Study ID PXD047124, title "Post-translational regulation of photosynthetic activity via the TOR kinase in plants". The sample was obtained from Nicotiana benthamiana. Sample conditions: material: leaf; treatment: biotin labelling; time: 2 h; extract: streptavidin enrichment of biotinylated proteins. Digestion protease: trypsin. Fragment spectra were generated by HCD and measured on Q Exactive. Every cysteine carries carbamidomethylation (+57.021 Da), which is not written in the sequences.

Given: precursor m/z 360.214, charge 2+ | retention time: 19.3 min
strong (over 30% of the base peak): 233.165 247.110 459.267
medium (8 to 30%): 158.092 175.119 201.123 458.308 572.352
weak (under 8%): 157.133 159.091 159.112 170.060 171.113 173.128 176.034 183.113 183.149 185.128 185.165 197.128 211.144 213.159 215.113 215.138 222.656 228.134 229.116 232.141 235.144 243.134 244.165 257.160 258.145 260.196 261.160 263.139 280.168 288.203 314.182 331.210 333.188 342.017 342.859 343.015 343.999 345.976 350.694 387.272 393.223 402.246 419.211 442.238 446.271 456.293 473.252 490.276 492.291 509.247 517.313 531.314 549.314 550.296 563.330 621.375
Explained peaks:
175.119,y1 +R
232.141,y2 +G
331.210,y3 +V
402.246,y4 +A
459.267,y5 +G
572.352,y6 +I
261.160,b2 +FI
158.092,y1-NH3
215.113,y2-NH3
314.182,y3-NH3
442.238,y5-NH3
233.165,a2
171.113,internal IG
228.134,internal GAV
Sequence: FIGAVGR (prob. 0.99)
Mods: none
Calculated mass: 718.4126 Da
Explained intensity: 54%
Bond coverage: 6 of 6
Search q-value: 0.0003
Observed mass: 718.413 Da